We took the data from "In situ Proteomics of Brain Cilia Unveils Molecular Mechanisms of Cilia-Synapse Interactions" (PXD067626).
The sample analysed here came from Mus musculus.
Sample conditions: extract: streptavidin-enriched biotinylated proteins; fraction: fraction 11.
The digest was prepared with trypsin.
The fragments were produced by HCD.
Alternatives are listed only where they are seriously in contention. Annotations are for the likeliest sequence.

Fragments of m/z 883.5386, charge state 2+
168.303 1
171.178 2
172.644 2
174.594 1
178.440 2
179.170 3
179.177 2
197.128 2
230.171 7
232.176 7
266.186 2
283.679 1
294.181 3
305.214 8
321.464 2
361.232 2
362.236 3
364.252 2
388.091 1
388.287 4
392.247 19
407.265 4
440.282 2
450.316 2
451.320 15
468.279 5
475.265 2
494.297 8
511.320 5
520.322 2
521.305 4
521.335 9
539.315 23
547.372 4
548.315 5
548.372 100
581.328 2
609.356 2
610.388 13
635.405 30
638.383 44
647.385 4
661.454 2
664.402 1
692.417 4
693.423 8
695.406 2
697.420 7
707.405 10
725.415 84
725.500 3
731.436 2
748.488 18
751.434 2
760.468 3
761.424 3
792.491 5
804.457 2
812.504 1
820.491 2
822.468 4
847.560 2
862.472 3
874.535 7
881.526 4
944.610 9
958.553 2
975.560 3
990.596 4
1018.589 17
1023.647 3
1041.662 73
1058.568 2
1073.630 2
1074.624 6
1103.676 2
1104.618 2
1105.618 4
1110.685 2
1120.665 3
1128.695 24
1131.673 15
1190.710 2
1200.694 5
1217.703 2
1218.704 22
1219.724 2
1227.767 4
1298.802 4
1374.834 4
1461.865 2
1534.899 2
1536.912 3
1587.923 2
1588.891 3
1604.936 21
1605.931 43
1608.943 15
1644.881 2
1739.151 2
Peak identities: y1 at 451.320, y2 at 548.372, y3 at 635.405, y4 at 748.488, y5 at 847.560, y6 at 944.610, y7 at 1041.662, y7²⁺ at 521.335, y8 at 1128.695, y9 at 1227.767, y10 at 1374.834, b1 at 392.247, b2 at 539.315, b3 at 638.383, b4 at 725.415, b5 at 822.468, b7 at 1018.589, b8 at 1131.673, b9 at 1218.704, y7-H2O at 1023.647, y8-H2O at 1110.685, b2-H2O at 521.305, b4-H2O at 707.405, b5-H2O at 804.457, b9-H2O at 1200.694, a1 at 364.252, a2 at 511.320, a3 at 610.388, a4 at 697.420, a7 at 990.596, a8 at 1103.676, a9 at 1190.710, precursor-H2O²⁺ at 874.535, internal PV at 197.128, internal PPV at 294.181, internal PPVL at 407.265, internal PPVLS at 494.297, whole tag at 305.214
Putative peptide: [TMTpro]-SFVSPPVLSPK[TMTpro] 99%
Theoretical neutral mass: 1765.0635 Da
Cleavages seen: 10 of 10
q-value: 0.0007
Protein's organism: Mus musculus
Measured neutral mass: 1765.063 Da
Order taken from the database: none